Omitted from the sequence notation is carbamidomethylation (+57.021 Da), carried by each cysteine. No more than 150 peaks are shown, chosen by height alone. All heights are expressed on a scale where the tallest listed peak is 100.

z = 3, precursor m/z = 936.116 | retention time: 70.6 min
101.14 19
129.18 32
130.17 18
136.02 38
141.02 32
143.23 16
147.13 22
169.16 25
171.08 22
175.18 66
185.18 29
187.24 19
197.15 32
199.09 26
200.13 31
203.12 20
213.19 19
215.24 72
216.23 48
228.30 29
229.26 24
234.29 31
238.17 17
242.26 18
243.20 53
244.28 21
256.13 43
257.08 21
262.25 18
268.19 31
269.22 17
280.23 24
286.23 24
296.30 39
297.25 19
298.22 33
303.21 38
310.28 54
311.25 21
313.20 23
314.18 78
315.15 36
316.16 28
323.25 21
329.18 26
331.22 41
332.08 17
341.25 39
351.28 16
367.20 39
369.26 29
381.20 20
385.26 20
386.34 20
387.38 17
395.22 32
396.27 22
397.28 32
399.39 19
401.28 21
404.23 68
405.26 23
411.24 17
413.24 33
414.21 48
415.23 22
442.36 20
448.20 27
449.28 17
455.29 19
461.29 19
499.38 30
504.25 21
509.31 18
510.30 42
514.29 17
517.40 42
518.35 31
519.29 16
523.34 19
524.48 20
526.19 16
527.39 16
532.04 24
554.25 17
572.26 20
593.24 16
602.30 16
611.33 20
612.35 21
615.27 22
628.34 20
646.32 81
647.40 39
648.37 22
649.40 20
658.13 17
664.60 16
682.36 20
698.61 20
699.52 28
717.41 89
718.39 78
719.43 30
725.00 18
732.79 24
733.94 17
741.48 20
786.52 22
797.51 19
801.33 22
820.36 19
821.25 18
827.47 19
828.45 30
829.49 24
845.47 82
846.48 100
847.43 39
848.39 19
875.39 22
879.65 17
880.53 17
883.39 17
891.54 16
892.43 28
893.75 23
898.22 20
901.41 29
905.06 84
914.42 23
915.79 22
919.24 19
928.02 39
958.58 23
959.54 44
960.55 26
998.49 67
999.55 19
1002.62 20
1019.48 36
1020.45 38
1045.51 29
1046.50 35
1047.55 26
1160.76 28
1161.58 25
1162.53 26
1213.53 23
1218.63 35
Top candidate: ELAVQSANSTNSQSDLDSIQ[Deamidated]AEITQR
Certainty: doubtful
Close rivals: ELAVQ[Deamidated]SANSTNSQSDLDSIQAEITQR (doubtful); ELAVQSANSTNSQ[Deamidated]SDLDSIQAEITQR (doubtful); ELAVQSAN[Deamidated]STNSQSDLDSIQAEITQR (doubtful)
Peak identities for the leading candidate: 175.18 (y1), 215.24 (a2), 243.20 (b2), 303.21 (y2), 314.18 (b3), 395.22 (b4-H2O), 404.23 (y3), 405.26 (y3 M+1), 413.24 (b4), 517.40 (y4), 523.34 (b5-H2O), 611.33 (b6-NH3), 628.34 (b6), 646.32 (y5), 647.40 (y5 M+1), 682.36 (b7-NH3), 717.41 (y6), 846.48 (y7), 847.43 (y7 M+1), 883.39 (b9-NH3), 959.54 (y8), 960.55 (y8 M+1), 1045.51 (b20^2 or y19-H2O^2), 1046.50 (y9), 1047.55 (y9 M+1), 1161.58 (y10)

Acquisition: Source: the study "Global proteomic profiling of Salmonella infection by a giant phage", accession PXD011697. The sample: organism: Salmonella enterica serovar Typhimurium; material: cells; medium: M9CA medium with glucose. The digestion used trypsin. Mass spectrometer: Orbitrap Fusion Lumos. Fragment m/z values are accurate only to about 0.5.